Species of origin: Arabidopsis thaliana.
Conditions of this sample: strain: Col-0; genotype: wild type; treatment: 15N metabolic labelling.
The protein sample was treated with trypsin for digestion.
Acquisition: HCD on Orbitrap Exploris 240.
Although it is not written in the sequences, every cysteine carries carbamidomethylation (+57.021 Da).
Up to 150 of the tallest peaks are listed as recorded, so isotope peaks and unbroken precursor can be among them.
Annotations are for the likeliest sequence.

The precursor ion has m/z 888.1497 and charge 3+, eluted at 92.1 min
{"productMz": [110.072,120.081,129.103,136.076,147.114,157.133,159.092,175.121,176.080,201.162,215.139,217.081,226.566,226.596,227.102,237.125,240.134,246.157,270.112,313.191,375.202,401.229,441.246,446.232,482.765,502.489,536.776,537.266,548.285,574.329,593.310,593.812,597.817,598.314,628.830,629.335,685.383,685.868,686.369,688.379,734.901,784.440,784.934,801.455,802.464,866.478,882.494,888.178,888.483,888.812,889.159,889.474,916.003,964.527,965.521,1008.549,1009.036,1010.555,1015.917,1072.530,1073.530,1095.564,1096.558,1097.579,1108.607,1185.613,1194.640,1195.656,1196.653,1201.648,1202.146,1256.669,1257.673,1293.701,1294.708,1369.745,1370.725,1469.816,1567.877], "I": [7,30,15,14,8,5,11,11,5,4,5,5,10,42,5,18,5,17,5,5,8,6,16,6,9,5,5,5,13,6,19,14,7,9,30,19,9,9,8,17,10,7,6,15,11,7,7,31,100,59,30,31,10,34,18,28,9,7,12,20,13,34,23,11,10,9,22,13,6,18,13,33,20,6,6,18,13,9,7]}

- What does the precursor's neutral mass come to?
  Taking the proton mass 1.00728 off the m/z and then multiplying by 3 gives 2661.427 Da.

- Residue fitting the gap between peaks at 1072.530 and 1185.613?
  Observed 113.083, residue mass 113.084, matched to leucine or isoleucine (L/I).

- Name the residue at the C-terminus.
  That is arginine (R).

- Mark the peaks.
  175.12 y1; 246.16 y2; 375.20 y3; 446.23 y4; 574.33 y5; 688.38 y6; 801.46 y7; 401.23 y7^2; 964.53 y8; 482.77 y8^2; 1095.56 y9; 548.29 y9^2; 1194.64 y10; 597.82 y10^2; 1293.70 y11; 1072.53 b10; 536.78 b10^2; 1185.61 b11; 593.31 b11^2; 1256.67 b12; 628.83 b12^2; 1369.75 b13; 685.38 b13^2; 734.90 b14^2; 1567.88 b15; 784.44 b15^2; 1008.55 y18-H2O^2; 1009.04 y18-NH3^2; 215.14 internal-TL; 136.08 Imm-Y; 593.81 b11^2 13C; 598.31 y10^2 13C; 629.34 b12^2 13C; 802.46 y7 13C; 1073.53 b10 13C; 1096.56 y9 13C; 1257.67 b12 13C; 1294.71 y11 13C

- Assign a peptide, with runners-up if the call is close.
  [Acetyl]-GTTLDVSRAELALVVMYLNKAEAR - confident

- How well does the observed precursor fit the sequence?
  The error is +4.2 ppm, given a calculated m/z of 888.1459.

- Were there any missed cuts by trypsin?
  2: after R8 and K20.